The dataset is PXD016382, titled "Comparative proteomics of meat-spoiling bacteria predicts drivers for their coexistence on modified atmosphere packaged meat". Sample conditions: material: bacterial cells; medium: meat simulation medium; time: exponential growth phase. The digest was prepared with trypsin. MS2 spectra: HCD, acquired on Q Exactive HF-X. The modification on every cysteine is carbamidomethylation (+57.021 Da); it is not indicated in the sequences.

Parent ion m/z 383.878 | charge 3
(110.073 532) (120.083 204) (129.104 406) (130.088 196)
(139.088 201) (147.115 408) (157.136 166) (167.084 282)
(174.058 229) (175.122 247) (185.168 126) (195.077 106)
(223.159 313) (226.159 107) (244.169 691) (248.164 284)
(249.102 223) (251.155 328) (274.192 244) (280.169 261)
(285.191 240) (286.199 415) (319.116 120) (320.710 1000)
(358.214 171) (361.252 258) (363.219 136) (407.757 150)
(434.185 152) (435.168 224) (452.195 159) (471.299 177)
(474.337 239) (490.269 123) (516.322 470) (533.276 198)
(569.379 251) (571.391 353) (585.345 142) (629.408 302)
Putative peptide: QHGELNLNPK - 99%
Modified residues: none; Explained intensity: 33%; Backbone bonds with an ion: 6 of 9; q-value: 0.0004; Protein: Chromosomal replication initiator protein DnaA (dnaA, A0A1D2KLJ2); Position in protein: 105-114; Observed mass: 1148.612 Da; Stretches of unproven order: Q1-E4
Peak annotations:
110.07	Imm-H
129.10	y1-H2O
130.09	y1-NH3
147.12	y1
226.16	y2-H2O
244.17	y2
249.10	b2-NH3
358.21	y3
434.19	b4-H2O
435.17	b4-NH3
452.20	b4
471.30	y4
585.35	y5